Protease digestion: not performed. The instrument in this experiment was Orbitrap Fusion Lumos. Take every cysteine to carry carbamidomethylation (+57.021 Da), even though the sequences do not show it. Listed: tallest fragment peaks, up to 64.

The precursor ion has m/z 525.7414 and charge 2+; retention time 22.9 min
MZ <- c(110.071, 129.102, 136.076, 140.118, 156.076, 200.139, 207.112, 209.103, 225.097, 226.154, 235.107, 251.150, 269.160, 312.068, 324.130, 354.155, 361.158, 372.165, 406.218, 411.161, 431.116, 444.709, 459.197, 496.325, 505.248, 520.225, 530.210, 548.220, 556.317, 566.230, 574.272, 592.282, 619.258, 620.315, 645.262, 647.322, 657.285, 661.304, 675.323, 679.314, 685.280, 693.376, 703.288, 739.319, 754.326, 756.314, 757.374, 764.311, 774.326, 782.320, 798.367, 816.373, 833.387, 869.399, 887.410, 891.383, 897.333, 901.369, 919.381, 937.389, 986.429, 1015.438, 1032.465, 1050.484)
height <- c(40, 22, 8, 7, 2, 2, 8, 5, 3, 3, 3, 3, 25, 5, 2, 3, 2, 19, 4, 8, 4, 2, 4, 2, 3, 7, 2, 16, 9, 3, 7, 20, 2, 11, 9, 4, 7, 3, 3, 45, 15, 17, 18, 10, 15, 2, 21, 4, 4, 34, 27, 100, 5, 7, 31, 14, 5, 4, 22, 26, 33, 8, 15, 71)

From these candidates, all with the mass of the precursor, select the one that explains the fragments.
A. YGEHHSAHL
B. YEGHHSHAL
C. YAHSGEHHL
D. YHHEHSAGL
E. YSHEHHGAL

The answer is C, YAHSGEHHL. The counts of b and y ions that match are 4 for A, 2 for B, 12 for C, 2 for D and 2 for E.

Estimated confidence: high, 99%
Assignments: 269.160 -> y2, 406.218 -> y3, 592.282 -> y5, 679.314 -> y6, 816.373 -> y7, 887.410 -> y8, 235.107 -> b2, 372.165 -> b3, 459.197 -> b4, 645.262 -> b6, 782.320 -> b7, 919.381 -> b8, 251.150 -> y2-H2O, 574.272 -> y5-H2O, 661.304 -> y6-H2O, 798.367 -> y7-H2O, 869.399 -> y8-H2O, 354.155 -> b3-H2O, 764.311 -> b7-H2O, 901.369 -> b8-H2O, 207.112 -> a2, 754.326 -> a7, 891.383 -> a8, 209.103 -> internal-AH, 225.097 -> internal-HS, 324.130 -> internal-GEH, 411.161 -> internal-HSGE, 110.071 -> immonium H, 136.076 -> immonium Y